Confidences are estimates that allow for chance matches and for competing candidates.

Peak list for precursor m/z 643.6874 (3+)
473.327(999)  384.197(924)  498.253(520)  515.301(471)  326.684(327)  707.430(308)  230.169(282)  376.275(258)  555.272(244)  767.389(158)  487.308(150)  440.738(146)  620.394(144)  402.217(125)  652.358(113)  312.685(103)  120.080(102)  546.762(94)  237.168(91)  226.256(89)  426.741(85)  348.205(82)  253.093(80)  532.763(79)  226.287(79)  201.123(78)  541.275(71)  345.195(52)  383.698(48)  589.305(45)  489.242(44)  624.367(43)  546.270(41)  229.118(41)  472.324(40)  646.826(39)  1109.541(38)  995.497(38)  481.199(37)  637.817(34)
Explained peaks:
  120.080 immonium F
  201.123 internal IS
  229.118 internal DL
  230.169 cleaved tag
  237.168 y2^2
  253.093 internal HD
  326.684 b4^2
  345.195 b1
  376.275 y1
  384.197 b5^2
  402.217 b2
  440.738 b6^2
  473.327 y2
  481.199 internal HDLD
  487.308 a3
  489.242 b7-H2O^2
  498.253 b7^2
  515.301 b3
  546.270 b8-H2O^2
  546.762 b8-NH3^2
  555.272 b8^2
  620.394 y3
  624.367 a4
  652.358 b4
  707.430 y4
  767.389 b5
  995.497 b7
  1109.541 b8
First choice: [TMT6plex]-N[Deamidated]GIHDLDNISFPK[TMT6plex]
Estimated probability: 0.99
Formula: C81[13C]8H139N19[15N]2O26 | Theoretical neutral mass: 1928.0409 Da | Backbone bonds with an ion: 12 of 12 | Source protein: Proteasome subunit beta type-2 (PSMB2, P49721) | Location: 186-198 | Protein's organism: Homo sapiens | Residues whose order the peaks leave open: none

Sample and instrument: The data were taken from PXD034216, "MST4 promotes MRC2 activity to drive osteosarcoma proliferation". Source organism: Homo sapiens. Sample details: strain: SaOS-2; material: osteosarcoma cells; tmt mix: MST4 overexpression and empty vector control, three replicates each. The protease here was trypsin. Fragment spectra were generated by HCD and measured on Orbitrap Fusion.